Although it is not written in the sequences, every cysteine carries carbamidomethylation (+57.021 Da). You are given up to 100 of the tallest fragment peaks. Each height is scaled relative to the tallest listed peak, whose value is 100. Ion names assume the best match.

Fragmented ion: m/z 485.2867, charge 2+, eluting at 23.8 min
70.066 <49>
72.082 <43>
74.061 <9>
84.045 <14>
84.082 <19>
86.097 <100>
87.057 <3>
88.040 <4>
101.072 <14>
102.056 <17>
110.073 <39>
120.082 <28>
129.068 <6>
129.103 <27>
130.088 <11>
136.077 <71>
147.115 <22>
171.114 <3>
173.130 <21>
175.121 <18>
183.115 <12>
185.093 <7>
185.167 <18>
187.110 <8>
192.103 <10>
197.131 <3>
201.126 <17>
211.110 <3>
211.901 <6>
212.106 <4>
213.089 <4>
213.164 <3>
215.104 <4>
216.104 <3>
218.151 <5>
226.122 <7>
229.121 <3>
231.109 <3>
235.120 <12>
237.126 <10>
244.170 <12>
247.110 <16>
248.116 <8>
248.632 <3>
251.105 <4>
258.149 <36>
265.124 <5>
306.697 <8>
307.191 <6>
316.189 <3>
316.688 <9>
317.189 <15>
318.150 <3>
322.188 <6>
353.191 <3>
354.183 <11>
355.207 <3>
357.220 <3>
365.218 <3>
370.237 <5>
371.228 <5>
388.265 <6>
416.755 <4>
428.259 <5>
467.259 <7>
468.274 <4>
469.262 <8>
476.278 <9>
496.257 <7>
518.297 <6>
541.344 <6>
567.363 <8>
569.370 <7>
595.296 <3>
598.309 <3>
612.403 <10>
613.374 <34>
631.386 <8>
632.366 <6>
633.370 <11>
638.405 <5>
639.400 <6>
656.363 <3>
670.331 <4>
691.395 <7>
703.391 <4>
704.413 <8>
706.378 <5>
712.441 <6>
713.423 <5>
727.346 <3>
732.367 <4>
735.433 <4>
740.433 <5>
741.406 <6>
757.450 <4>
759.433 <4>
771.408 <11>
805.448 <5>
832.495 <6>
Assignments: 147.115 y_1 | 218.151 y_2 | 365.218 y_3 | 735.433 y_7 | 832.495 y_8 | 416.755 y_8++ | 235.120 b_2 | 211.110 b_4++ | 129.103 y_1-H2O | 130.088 y_1-NH3 | 201.126 y_2-NH3 | 631.386 y_6-NH3 | 316.189 y_6-NH3++ | 805.448 b_8-H2O | 476.278 precursor-H2O++ | 371.228 int SVAL | 70.066 imm(P) | 72.082 imm(V) | 84.082 imm(K-NH3) | 86.097 imm(L/I) | 110.073 imm(H) | 120.082 imm(F)
Best hit: HPSVALFAK
Probability correct: 50%
Measured neutral mass: 968.559 Da

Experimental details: Source organism: Homo sapiens. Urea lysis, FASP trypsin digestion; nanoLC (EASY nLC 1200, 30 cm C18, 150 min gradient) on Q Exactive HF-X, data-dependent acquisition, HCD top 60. Conditions of this sample: strain: HK-2; material: cells; treatment: sodium oxalate. Peptides were generated by digestion with trypsin. Fragmentation = HCD.